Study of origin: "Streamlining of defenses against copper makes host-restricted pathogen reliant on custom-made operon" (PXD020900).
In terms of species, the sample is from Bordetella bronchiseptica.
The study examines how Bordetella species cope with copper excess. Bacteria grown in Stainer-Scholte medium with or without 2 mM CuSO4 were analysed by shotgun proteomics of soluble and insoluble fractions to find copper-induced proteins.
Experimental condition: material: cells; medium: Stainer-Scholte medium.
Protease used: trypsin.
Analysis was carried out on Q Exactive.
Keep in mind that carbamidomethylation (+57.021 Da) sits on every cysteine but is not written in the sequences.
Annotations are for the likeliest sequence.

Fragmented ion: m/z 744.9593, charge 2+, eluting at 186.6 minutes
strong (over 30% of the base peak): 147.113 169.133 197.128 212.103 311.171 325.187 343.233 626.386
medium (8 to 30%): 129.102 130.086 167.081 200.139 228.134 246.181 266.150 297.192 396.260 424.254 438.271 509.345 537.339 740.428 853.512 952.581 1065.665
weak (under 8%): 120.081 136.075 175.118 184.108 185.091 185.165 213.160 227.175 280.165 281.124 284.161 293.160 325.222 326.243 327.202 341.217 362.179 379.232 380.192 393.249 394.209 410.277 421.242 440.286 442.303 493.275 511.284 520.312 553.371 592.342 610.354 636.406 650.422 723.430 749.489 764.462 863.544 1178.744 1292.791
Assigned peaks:
| m/z | ion |
|---|---|
| 147.11 | y1 |
| 246.18 | y2 |
| 343.23 | y3 |
| 442.30 | y4 |
| 626.39 | y6 |
| 740.43 | y7 |
| 853.51 | y8 |
| 952.58 | y9 |
| 1065.67 | y10 |
| 1178.74 | y11 |
| 1292.79 | y12 |
| 197.13 | b2 |
| 311.17 | b3 |
| 424.25 | b4 |
| 537.34 | b5 |
| 636.41 | b6 |
| 749.49 | b7 |
| 129.10 | y1-18 |
| 130.09 | y1-17 |
| 325.22 | y3-18 |
| 293.16 | b3-18 |
| 520.31 | b5-17 |
| 169.13 | a2 |
| 396.26 | a4 |
| 509.35 | a5 |
| 167.08 | PS-18 internal |
| 184.11 | PN-28 internal |
| 185.09 | PS internal |
| 185.17 | LV-28 internal |
| 200.14 | NI-28 internal |
| 212.10 | PN internal |
| 213.16 | LV internal |
| 227.18 | IL internal |
| 228.13 | NI internal |
| 266.15 | PSV-18 internal |
| 284.16 | PSV internal |
| 325.19 | PNI internal |
| 326.24 | ILV internal |
| 327.20 | VLN internal |
| 341.22 | NIL internal |
| 438.27 | PNIL internal |
| 440.29 | NILV internal |
| 650.42 | PNILVL internal |
First choice: VPNILVLNPSVPVK 99%
Elemental formula: C70H121N17O18
Calculated mass: 1487.9076 Da
Precursor error: -2.4 ppm
Explained intensity: 88%
Cleavages seen: 11 of 13
Source protein: Tripartite tricarboxylate transporter family receptor (L490_1500, A0ABR4R8Y7)
Protein positions: 131-144
Organism: Bordetella bronchiseptica
Observed mass: 1487.904 Da
Order not shown by the fragments: V1-P2, P9-S10